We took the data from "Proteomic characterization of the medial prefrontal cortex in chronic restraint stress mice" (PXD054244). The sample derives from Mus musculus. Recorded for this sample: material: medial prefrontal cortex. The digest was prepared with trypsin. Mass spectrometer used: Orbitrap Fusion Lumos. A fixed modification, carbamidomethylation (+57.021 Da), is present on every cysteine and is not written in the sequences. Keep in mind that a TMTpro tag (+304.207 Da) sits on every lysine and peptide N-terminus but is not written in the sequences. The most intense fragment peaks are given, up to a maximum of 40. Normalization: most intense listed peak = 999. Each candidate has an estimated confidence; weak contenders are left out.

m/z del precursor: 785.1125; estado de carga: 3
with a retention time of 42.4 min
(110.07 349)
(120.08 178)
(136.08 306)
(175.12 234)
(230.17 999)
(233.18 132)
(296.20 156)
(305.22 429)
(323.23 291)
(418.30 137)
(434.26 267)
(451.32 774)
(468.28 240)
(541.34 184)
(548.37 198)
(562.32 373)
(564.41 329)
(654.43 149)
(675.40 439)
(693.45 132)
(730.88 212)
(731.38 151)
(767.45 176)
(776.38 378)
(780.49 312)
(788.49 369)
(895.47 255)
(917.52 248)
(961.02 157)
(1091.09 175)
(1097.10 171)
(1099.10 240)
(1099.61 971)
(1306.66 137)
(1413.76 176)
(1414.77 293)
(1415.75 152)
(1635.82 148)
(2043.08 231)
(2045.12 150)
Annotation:
451.32  y1
675.40  b3
305.22  cleaved tag
562.32  b2
788.49  b4
564.41  y2
780.49  y4
434.26  b1
895.47  b12++
917.52  b5
730.88  b9++
693.45  y3
Candidate peptides:
1. EQLLEREEEISELK (confident)
Monoisotopic mass: 2352.3034 Da | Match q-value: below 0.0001